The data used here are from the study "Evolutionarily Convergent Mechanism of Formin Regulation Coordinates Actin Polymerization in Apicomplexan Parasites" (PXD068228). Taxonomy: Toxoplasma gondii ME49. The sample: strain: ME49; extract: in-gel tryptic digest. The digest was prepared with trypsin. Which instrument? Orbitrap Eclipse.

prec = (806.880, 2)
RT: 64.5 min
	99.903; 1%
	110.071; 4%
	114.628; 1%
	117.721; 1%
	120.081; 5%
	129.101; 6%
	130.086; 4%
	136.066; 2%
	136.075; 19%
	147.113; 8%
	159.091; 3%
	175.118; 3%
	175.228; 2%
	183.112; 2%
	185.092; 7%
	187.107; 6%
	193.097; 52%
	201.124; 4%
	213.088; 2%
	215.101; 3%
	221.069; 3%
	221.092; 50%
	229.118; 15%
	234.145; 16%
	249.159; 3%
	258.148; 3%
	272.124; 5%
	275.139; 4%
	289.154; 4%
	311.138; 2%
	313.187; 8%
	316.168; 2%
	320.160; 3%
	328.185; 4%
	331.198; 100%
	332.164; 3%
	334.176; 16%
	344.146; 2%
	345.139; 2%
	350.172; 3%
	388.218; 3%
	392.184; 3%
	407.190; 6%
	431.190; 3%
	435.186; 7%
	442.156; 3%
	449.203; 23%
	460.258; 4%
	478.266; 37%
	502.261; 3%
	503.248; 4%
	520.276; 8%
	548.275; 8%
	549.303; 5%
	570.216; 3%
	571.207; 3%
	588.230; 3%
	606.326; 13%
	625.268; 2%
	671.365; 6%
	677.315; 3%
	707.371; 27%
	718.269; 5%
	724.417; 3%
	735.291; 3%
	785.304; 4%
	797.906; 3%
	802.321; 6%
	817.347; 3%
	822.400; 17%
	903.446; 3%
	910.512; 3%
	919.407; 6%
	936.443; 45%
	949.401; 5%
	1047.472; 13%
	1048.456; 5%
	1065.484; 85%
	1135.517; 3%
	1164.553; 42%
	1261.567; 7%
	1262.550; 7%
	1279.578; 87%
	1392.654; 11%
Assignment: GYIDVENDTGAFPSK (0.99)
Mods: none
Molecular formula: C71H105N17O26
Calculated monoisotopic mass: 1611.7417 Da
Bonds covered: 13 of 14
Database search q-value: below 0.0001
Protein's organism: Toxoplasma gondii
Neutral mass: 1611.745 Da
Stretches of unproven order: G1-Y2
Fragment ions:
147.113 y1
234.145 y2
331.198 y3
478.266 y4
549.303 y5
606.326 y6
707.371 y7
822.400 y8
936.443 y9
1065.484 y10
1164.553 y11
1279.578 y12
1392.654 y13
221.092 b2
334.176 b3
449.203 b4
548.275 b5
677.315 b6
129.101 y1-18
130.086 y1-17
313.187 y3-18
460.258 y4-18
1047.472 y10-18
1048.456 y10-17
1261.567 y12-18
1262.550 y12-17
316.168 b3-18
431.190 b4-18
193.097 a2
520.276 a5
185.092 int. PS
187.107 int. DV-28
201.124 int. ID-28
215.101 int. DV
229.118 int. ID
328.185 int. IDV
344.146 int. DVE
345.139 int. DTGA
392.184 int. YID
120.081 imm. F
136.075 imm. Y